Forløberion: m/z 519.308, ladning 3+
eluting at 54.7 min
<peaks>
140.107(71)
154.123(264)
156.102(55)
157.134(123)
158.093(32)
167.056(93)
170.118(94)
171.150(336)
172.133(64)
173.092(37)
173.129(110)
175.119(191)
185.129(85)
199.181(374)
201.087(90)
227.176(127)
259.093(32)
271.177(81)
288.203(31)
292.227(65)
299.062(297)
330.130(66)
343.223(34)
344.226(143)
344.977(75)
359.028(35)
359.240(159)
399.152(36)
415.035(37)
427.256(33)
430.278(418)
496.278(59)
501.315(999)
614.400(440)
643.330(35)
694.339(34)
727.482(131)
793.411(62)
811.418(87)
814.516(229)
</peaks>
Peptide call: LIAEESVSLLAAALR (firm, 99%)
Mods: none
Calculated mass: 1554.8981 Da
Explained intensity: 66%
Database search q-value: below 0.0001
Protein: Monofunctional C1-tetrahydrofolate synthase, mitochondrial (Mthfd1l, Q3V3R1)
Location: 311-325
Stretches of unproven order: A3-E4, E5-S6
Annotated peaks: 501.315 -> y5; 614.400 -> y6; 430.278 -> y4; 199.181 -> a2; 814.516 -> y8; 175.119 -> y1; 359.240 -> y3; 727.482 -> y7; 227.176 -> b2; 157.134 -> internal IA-CO; 201.087 -> internal AE; 811.418 -> b8-H2O; 185.129 -> internal IA; 271.177 -> y2-NH3; 330.130 -> internal AEE; 173.092 -> internal AE-CO; 643.330 -> b6; 427.256 -> b4; 158.093 -> y1-NH3; 259.093 -> internal EE; 288.203 -> y2

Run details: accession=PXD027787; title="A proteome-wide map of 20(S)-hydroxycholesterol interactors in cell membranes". Taxon: Mus musculus. Conditions of this sample: strain: NIH3T3; material: cell lysate; extract: biotinylated 20(S)-hydroxycholesterol probe pulldown. Protein cleavage by trypsin. Fragmentation: HCD.